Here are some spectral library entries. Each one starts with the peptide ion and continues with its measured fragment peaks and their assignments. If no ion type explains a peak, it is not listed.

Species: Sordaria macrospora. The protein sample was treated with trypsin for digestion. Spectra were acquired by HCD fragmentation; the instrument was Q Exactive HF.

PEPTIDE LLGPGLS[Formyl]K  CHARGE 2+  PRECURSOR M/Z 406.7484
70.066;6% (imm. P)
84.082;2% (imm. K-NH3)
86.097;100% (imm. L/I)
127.087;3% (int. GP-CO)
129.103;2% (y_1-H2O)
147.112;2% (y_1)
155.082;5% (int. GP)
199.181;43% (a_2)
212.103;9% (int. GPG)
227.176;6% (b_2)
244.130;2% (y_2-H2O)
262.140;8% (y_2)
325.185;3% (int. LGPG)
432.246;5% (y_4)
529.300;7% (y_5)
586.322;21% (y_6)
699.404;1% (y_7)
Match confidence: good, 90%

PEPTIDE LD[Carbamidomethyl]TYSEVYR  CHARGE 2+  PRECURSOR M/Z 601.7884
84.045;5% (imm. E-H2O)
86.097;100% (imm. L/I)
136.076;24% (imm. Y)
175.120;32% (y_1)
258.146;6% (a_2)
274.103;6% (int. D[Carbamidomethyl]T)
286.141;54% (b_2)
338.182;8% (y_2)
369.179;5% (b_3-H2O)
387.187;8% (b_3)
437.250;18% (y_3)
566.291;6% (y_4)
653.326;46% (y_5)
816.387;45% (y_6)
917.440;87% (y_7)
1089.479;28% (y_8)
Match confidence: good, 90%